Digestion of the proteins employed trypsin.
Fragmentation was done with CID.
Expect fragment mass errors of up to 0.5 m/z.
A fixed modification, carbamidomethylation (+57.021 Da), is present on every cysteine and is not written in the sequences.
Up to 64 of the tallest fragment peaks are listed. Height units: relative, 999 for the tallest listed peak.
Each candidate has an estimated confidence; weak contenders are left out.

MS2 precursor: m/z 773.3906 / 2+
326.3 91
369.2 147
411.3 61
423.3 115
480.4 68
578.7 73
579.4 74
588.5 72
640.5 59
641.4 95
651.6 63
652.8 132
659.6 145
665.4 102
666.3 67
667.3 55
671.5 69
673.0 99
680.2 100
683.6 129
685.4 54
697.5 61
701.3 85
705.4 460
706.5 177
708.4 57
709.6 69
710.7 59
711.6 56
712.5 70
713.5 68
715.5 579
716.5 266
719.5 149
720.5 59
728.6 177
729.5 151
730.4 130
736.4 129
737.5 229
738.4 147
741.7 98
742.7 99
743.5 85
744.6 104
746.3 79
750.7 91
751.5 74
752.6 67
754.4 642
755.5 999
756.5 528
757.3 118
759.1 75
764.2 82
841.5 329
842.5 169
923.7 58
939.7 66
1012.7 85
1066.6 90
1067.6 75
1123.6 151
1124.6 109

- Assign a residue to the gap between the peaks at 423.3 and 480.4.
  With a residue mass of 57.0, glycine (G) matches the gap of 57.1.

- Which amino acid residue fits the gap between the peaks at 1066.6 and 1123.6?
  The interval measures 57.0 and matches glycine (G), residue mass 57.0.

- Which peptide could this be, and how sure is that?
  {"DHSHGPPLPQGPPPL": "firm, 99%"}

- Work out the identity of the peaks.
  326.3  y3+
423.3  y4+
480.4  y5+
659.6  b13++
705.4  y7+
706.5  y7+ isotope
841.5  b8+
842.5  b8+ isotope
1012.7  y10+
1066.6  b10+
1067.6  b10+ isotope
1123.6  b11+
1124.6  b11+ isotope